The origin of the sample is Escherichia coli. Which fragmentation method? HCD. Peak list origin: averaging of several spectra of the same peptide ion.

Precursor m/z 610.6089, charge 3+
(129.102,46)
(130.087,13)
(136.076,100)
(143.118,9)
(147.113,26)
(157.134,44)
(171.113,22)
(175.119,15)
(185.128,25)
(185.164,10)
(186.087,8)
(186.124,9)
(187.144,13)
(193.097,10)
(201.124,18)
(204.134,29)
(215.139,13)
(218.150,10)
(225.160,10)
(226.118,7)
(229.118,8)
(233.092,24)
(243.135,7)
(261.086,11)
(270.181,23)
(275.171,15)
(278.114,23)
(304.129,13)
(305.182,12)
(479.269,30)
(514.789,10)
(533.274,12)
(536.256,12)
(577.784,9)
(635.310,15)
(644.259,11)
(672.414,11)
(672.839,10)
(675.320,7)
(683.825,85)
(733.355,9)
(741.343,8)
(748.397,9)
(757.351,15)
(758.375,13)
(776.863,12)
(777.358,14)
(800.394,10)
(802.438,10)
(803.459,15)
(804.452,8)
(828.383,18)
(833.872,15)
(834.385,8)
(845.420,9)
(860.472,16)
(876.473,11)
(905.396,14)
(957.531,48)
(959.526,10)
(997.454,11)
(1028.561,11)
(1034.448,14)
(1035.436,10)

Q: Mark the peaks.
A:
* 129.102 = y1-H2O
* 130.087 = y1-NH3
* 136.076 = imm Y
* 147.113 = y1
* 186.124 = y2-H2O
* 204.134 = y2
* 261.086 = b2-NH3
* 275.171 = y3
* 278.114 = b2
* 577.784 = y11^2
* 675.320 = y13-NH3^2
* 683.825 = y13^2
* 741.343 = y14^2
* 758.375 = internal PDRLFE
* 776.863 = y15^2
* 777.358 = y15^2 iso1
* 833.872 = y16^2
* 834.385 = y16^2 iso1

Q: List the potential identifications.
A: YNADPDRLFESSGCAGK 0.99

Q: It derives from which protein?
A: Quinone-dependent D-lactate dehydrogenase (dld, P06149), residues 243 to 259.

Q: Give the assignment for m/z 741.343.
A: You are looking at y14^2 at m/z 741.343, which corresponds to the last 14 residues (DPDRLFESSGCAGK), charge 2+.

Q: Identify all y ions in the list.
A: y1, y2, y3, y11, y13, y14, y15 and y16.